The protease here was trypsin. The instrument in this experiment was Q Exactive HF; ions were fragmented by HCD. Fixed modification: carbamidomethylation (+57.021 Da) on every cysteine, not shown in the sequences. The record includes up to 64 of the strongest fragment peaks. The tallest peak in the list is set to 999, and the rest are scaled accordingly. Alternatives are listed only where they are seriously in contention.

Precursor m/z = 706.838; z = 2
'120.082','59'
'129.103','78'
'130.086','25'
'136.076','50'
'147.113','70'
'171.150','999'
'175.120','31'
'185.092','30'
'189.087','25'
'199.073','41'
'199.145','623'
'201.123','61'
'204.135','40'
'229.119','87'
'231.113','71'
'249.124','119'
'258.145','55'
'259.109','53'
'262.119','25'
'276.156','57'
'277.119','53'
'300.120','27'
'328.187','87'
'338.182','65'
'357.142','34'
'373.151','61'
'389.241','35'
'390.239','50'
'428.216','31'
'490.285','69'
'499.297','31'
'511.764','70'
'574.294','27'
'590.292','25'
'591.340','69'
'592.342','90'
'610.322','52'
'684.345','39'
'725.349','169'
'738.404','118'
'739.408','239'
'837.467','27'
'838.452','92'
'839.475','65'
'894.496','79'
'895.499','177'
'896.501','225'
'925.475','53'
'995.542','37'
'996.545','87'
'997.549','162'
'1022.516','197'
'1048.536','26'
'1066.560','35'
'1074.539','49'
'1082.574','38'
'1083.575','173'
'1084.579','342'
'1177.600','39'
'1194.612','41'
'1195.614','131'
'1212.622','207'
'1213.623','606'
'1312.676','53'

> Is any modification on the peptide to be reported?
Yes. Present: deamidation on N7.

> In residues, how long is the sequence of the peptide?
It contains 13 residues.

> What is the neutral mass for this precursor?
By the relation M = (m/z − 1.00728) × 2, M is 1411.661 Da.

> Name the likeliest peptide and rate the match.
EFNPSIN[Deamidated]GYSVGK - 99%

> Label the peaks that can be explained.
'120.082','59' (imm. F)
'129.103','78' (y1-H2O+)
'130.086','25' (y1-NH3+)
'136.076','50' (imm. Y)
'147.113','70' (y1+)
'171.150','999' (?)
'175.120','31' (?)
'185.092','30' (?)
'189.087','25' (?)
'199.073','41' (?)
'199.145','623' (?)
'201.123','61' (?)
'204.135','40' (y2+)
'229.119','87' (?)
'231.113','71' (?)
'249.124','119' (a2+)
'258.145','55' (?)
'259.109','53' (b2-H2O+)
'262.119','25' (?)
'276.156','57' (?)
'277.119','53' (b2+)
'300.120','27' (?)
'328.187','87' (?)
'338.182','65' (?)
'357.142','34' (?)
'373.151','61' (b3-H2O+)
'389.241','35' (?)
'390.239','50' (y4+)
'428.216','31' (?)
'490.285','69' (?)
'499.297','31' (?)
'511.764','70' (y10++)
'574.294','27' (?)
'590.292','25' (?)
'591.340','69' (?)
'592.342','90' (?)
'610.322','52' (y6+)
'684.345','39' (?)
'725.349','169' (y7+)
'738.404','118' (?)
'739.408','239' (?)
'837.467','27' (?)
'838.452','92' (?)
'839.475','65' (?)
'894.496','79' (?)
'895.499','177' (?)
'896.501','225' (?)
'925.475','53' (y9+)
'995.542','37' (?)
'996.545','87' (?)
'997.549','162' (?)
'1022.516','197' (y10+)
'1048.536','26' (?)
'1066.560','35' (?)
'1074.539','49' (?)
'1082.574','38' (?)
'1083.575','173' (?)
'1084.579','342' (?)
'1177.600','39' (?)
'1194.612','41' (?)
'1195.614','131' (?)
'1212.622','207' (?)
'1213.623','606' (?)
'1312.676','53' (?)

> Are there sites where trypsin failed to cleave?
Zero.